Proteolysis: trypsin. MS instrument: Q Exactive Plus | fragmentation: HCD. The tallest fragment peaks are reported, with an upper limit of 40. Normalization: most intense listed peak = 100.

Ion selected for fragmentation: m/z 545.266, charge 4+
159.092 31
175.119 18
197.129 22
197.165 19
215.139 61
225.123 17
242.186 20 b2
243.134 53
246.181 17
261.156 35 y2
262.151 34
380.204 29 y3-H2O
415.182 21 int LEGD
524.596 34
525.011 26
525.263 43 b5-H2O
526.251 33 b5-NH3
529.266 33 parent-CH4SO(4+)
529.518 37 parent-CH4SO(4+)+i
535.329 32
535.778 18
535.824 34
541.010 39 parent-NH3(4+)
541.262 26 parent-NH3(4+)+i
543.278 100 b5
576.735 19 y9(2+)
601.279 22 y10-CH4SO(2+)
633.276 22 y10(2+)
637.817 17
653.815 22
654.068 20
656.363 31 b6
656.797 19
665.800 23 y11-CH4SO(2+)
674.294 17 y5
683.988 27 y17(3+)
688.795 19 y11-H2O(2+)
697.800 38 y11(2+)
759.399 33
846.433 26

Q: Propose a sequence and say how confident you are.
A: KLEGDLKEIETTM(+15.99)EM(+15.99)HNK [firm, 99%]